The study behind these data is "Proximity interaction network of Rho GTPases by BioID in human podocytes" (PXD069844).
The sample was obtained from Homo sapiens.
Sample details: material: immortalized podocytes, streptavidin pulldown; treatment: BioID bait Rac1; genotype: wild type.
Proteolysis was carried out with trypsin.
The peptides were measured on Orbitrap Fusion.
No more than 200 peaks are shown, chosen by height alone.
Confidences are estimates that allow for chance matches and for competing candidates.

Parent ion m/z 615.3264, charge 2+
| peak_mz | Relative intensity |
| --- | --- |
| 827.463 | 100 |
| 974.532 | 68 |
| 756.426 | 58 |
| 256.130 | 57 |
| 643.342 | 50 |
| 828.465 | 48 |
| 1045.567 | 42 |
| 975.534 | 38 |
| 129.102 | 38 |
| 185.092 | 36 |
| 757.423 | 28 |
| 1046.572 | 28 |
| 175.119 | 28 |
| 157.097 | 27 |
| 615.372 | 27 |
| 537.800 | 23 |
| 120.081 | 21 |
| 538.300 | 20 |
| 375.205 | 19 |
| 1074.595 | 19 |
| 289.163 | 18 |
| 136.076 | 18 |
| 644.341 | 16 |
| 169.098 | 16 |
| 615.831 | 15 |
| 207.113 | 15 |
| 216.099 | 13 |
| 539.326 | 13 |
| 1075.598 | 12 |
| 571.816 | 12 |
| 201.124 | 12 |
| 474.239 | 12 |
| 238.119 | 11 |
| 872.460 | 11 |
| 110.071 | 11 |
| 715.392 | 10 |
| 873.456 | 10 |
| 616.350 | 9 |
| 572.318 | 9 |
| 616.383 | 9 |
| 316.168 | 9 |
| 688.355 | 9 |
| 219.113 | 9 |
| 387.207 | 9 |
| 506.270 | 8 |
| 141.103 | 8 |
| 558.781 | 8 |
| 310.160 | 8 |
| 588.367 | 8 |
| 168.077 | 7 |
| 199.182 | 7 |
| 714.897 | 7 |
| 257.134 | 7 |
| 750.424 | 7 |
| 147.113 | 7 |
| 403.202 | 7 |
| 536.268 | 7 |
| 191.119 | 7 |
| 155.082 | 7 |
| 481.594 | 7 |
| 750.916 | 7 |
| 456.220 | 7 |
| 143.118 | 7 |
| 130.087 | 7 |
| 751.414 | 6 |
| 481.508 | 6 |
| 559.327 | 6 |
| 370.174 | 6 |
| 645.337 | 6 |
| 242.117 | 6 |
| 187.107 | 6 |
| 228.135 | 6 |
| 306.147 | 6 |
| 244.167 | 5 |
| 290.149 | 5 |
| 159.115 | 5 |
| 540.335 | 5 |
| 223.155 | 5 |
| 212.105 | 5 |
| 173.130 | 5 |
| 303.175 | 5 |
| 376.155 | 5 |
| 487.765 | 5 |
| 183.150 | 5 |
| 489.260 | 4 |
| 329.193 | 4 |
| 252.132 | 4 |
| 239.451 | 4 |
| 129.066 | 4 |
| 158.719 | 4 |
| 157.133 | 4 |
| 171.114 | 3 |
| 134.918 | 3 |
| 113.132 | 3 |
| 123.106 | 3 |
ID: SPAFALK[Biotin]NR
Match confidence: good
Monoisotopic mass: 1228.6387 Da
Error: -0.3 ppm
Share of listed intensity explained: 60%
Backbone bonds with an ion: 8 of 8
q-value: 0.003
Protein match: Targeting protein for Xklp2 (TPX2, Q9ULW0)
Residues: 486-494
Organism: Homo sapiens
Measured neutral mass: 1228.638 Da
Stretches of unproven order: none
Assignments: immonium F at 120.081; int(PA-CO) at 141.103; a2 at 157.097; int(PA) at 169.098; y1 at 175.119; b2 at 185.092; int(AF-CO) at 191.119; int(AF) at 219.113; a3 at 228.135; b3-H2O at 238.119; b3 at 256.130; b3+i at 257.134; y2 at 289.163; int(PAF) at 316.168; a4 at 375.205; int(PAFA) at 387.207; b4 at 403.202; b5-H2O at 456.220; b5 at 474.239; y6^2 at 487.765; y8^2 at 571.816; y8^2+i at 572.318; y3 at 643.342; y3+i at 644.341; y4 at 756.426; y4+i at 757.423; y5 at 827.463; y5+i at 828.465; y6 at 974.532; y6+i at 975.534; y7 at 1045.567; y7+i at 1046.572